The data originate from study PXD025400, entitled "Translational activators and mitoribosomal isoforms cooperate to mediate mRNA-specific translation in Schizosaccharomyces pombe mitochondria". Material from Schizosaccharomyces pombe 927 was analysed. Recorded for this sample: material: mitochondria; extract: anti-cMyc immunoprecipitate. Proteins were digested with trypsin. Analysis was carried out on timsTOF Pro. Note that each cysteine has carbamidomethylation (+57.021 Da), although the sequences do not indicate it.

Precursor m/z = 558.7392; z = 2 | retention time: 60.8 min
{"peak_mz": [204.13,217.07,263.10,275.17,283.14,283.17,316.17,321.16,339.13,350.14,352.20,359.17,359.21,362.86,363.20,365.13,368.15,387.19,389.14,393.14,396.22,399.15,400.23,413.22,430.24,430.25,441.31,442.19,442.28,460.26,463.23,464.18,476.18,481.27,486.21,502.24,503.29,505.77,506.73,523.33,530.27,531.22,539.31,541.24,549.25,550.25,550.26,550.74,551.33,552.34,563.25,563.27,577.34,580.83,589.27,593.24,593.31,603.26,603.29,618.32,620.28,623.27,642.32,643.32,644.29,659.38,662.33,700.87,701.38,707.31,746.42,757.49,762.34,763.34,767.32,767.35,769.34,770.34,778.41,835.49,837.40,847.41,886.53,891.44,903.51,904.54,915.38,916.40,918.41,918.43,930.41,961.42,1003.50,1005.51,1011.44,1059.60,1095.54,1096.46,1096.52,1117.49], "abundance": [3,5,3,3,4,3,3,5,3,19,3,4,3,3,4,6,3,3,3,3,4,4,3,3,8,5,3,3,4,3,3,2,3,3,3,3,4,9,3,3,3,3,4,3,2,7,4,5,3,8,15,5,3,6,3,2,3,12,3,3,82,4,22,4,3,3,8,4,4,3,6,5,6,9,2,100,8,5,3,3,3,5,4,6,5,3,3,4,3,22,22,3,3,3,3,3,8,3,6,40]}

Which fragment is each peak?
y_4 (563.25), y_5 +G (620.28), y_6 +F (767.35), y_7 +Y (930.41), y_5-17 (603.26), internal FGC (365.13)

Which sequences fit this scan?
DAYFGCLDR [99%]

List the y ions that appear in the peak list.
y4, y5, y6 and y7.

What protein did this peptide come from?
Cytochrome c oxidase subunit 6B-like protein new16 (new16, G2TRP6), residues 20 to 28.